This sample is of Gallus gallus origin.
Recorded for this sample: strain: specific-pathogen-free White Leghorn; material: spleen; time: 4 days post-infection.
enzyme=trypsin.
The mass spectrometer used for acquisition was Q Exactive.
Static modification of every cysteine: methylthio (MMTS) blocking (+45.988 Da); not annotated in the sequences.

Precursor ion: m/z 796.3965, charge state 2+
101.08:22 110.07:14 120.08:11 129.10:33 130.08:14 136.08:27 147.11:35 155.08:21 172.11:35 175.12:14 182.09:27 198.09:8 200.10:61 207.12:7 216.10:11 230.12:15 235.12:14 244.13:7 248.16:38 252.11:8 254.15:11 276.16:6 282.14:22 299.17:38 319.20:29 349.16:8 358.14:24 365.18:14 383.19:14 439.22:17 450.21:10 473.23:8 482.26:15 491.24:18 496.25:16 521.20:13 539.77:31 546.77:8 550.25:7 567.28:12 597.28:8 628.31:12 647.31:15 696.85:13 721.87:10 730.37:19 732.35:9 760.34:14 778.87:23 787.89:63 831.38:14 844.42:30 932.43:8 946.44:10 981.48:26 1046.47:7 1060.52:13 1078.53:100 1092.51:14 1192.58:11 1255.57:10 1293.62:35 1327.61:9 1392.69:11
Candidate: QAVTNPHNTFYATK, probability 99%
PTMs: none | Molecular formula: C71H106N20O22 | Monoisotopic mass: 1590.7791 Da | Error: -0.4 ppm | Share of listed intensity explained: 74% | Cleavages seen: 11 of 13 | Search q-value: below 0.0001 | Organism: Gallus gallus | Precursor neutral mass: 1590.778 Da | Order not shown by the fragments: Q1-A2, T9-F10
Fragment ions:
- 110.07: imm(H)
- 120.08: imm(F)
- 130.08: y1-17
- 136.08: imm(Y)
- 147.11: y1
- 172.11: a2
- 182.09: b2-18
- 198.09: internal TN-18
- 200.10: b2
- 207.12: internal PH-28
- 216.10: internal TN
- 235.12: internal PH
- 248.16: y2
- 252.11: internal HN
- 282.14: b3-17
- 299.17: b3
- 319.20: y3
- 349.16: internal NPH
- 383.19: b4-17
- 450.21: internal TNPH
- 473.23: b9-18^2
- 482.26: y4
- 491.24: y8^2
- 496.25: b5-18
- 539.77: y9^2
- 546.77: b10-18^2
- 597.28: internal PHNTF
- 647.31: y11^2
- 696.85: y12^2
- 730.37: y6
- 760.34: internal PHNTFY
- 787.89: precursor-17^2
- 844.42: y7
- 946.44: b9-17
- 981.48: y8
- 1060.52: y9-18
- 1078.53: y9
- 1192.58: y10
- 1293.62: y11
- 1327.61: b12-17
- 1392.69: y12